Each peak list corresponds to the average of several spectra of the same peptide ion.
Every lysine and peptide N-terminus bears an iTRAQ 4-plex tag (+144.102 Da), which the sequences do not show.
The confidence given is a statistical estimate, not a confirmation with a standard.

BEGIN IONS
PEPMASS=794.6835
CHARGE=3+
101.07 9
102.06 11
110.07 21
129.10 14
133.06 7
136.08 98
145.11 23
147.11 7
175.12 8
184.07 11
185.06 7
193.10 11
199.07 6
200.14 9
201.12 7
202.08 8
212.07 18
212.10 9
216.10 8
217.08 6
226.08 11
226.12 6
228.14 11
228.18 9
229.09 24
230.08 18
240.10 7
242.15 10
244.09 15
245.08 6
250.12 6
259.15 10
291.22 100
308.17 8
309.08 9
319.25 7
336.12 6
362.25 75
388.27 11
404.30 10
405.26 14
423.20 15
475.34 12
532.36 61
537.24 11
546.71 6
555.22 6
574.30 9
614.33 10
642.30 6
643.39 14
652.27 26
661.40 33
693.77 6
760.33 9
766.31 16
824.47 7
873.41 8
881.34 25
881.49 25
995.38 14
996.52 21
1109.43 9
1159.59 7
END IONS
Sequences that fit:
1. YDNDNDNNNYDGYEGIAK 0.99
Modifications: only the fixed ones | Share of listed intensity explained: 66% | Bonds covered: 17 of 17 | Stretches of unproven order: none
Fragment ions: immonium E (102.06); immonium Y (136.08); whole tag (145.11); int. DN-CO (202.08); int. NN (229.09); int. DN (230.08); int. GIA (242.15); y1 (291.22); b1 (308.17); int. YDG (336.12); y2 (362.25); b2 (423.20); y3 (475.34); y4 (532.36); b3 (537.24); y5-H2O (643.39); b4 (652.27); y5 (661.40); b5 (766.31); y6 (824.47); b6 (881.34); y7 (881.49); b7 (995.38); y8 (996.52); b8 (1109.43); y9 (1159.59)

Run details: Species sampled: Plasmodium falciparum. Fragmentation by HCD.